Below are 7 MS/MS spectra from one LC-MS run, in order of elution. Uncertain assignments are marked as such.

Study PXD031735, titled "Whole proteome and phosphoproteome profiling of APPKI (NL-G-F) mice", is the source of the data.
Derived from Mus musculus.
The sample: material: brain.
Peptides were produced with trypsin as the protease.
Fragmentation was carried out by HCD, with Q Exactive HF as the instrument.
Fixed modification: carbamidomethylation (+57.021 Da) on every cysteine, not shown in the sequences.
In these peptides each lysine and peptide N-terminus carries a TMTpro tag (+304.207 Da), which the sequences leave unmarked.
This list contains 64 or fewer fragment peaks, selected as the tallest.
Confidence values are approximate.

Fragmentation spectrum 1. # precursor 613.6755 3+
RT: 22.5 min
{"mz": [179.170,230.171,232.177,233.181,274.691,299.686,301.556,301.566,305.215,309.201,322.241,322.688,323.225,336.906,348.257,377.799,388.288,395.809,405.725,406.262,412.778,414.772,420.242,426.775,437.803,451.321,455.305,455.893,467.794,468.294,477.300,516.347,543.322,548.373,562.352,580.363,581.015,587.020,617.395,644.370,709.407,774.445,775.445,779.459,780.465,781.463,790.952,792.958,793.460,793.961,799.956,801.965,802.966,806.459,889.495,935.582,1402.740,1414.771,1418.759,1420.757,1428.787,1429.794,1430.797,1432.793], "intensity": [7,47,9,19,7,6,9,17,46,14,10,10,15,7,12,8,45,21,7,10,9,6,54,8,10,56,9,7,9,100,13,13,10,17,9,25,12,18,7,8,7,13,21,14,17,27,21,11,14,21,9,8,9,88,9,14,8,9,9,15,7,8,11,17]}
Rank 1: DKT(ph)PEEK, very likely
Annotation: 305.215 is tag ion, 420.242 is b1, 426.775 is b2++, 451.321 is y1, 468.294 is b3-H3PO4++, 562.352 is y2-H2O, 580.363 is y2, 581.015 is parent-H3PO4+++, 709.407 is y3, 806.459 is y4, 889.495 is y5-H3PO4, 935.582 is b3-H3PO4, 1402.740 is y6-NH3

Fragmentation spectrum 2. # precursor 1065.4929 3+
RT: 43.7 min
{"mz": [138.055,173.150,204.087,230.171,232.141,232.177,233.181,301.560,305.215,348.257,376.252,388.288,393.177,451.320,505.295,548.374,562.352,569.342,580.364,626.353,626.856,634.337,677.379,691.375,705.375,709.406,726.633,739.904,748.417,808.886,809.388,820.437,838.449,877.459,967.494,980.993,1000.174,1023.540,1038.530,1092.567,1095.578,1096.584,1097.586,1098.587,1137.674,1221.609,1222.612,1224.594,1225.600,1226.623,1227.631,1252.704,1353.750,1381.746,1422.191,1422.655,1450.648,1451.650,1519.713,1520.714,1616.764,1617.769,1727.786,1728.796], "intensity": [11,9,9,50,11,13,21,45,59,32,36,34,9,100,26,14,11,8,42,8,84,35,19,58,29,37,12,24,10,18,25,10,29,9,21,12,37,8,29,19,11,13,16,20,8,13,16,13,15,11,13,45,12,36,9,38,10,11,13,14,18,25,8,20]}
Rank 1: no reliable match

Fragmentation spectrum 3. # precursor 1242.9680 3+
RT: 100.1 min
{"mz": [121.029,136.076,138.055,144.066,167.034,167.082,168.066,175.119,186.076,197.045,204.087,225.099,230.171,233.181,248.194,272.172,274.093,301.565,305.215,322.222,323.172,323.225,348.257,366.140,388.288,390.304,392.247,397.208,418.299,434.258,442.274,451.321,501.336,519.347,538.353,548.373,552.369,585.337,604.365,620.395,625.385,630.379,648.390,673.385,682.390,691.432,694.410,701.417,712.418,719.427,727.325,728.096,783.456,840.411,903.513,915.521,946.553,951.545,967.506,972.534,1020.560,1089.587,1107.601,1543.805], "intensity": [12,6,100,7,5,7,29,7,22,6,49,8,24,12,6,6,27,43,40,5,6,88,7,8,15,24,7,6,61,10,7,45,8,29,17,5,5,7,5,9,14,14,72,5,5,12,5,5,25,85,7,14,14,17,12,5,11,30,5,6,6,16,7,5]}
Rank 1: unassigned

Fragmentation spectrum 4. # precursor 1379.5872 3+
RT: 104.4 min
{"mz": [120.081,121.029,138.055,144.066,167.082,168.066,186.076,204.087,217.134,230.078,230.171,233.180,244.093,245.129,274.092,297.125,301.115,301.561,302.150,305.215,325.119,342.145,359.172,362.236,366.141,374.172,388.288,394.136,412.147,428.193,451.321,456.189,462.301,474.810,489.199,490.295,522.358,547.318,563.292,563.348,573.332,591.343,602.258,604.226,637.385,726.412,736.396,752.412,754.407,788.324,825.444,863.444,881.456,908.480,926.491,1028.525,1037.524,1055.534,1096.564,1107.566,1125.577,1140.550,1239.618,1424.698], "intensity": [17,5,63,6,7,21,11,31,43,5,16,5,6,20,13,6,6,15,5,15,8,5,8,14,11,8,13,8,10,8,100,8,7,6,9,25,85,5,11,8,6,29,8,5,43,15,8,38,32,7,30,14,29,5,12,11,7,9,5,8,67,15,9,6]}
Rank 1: no confident match

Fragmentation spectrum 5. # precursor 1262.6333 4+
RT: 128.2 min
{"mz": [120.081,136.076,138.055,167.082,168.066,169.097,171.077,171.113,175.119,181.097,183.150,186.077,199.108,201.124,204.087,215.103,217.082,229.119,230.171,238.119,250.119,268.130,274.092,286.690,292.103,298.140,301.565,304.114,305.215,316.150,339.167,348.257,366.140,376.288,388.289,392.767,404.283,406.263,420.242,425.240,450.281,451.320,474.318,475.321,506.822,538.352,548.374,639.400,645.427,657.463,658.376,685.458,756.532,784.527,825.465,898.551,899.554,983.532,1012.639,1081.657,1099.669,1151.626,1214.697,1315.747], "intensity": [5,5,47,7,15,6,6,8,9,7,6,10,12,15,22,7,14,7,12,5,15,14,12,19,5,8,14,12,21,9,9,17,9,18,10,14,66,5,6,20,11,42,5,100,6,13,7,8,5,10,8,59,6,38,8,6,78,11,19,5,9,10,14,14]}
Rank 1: none found

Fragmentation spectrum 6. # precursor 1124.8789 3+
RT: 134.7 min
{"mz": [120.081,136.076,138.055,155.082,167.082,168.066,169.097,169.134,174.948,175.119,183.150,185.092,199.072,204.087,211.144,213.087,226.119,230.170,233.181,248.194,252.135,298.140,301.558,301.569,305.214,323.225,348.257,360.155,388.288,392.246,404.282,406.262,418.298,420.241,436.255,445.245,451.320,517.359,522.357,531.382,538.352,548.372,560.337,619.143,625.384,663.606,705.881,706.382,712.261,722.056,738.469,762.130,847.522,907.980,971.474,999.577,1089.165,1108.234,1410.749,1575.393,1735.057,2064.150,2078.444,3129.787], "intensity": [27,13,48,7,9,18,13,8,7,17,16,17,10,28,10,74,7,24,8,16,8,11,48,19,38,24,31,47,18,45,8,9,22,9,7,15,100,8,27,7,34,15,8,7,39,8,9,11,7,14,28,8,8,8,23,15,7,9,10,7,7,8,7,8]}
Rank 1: SPASES(ph)GS(ph)PLLPDFLPAENGGFLSSK, toss-up; or SPAS(ph)ESGS(ph)PLLPDFLPAENGGFLSSK, toss-up; or SPAS(ph)ES(ph)GSPLLPDFLPAENGGFLSSK, long shot
Positional isomers that this scan does not fully resolve.
Annotation, taking the likeliest candidate: 120.081 is imm(F), 298.140 is internal-PAE, 305.214 is tag ion, 360.155 is internal-PDF, 392.246 is b1, 451.320 is y1, 538.352 is y2, 560.337 is b3, 625.384 is y3, 705.881 is y11++, 706.382 is y11++ M+1, 738.469 is y4, 999.577 is y7, 1410.749 is y11

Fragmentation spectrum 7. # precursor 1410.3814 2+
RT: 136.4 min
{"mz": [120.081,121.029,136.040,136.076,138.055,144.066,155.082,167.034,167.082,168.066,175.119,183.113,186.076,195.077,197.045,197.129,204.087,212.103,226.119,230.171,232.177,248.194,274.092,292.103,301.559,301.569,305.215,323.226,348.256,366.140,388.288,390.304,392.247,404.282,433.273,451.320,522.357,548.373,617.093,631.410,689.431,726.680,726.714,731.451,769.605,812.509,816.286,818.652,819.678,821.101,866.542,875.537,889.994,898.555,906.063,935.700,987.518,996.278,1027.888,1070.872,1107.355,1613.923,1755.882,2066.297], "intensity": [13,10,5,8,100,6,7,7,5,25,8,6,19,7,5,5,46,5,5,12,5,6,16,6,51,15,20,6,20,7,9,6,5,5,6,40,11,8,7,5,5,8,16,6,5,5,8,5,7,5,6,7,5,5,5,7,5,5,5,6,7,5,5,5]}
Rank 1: no reliable match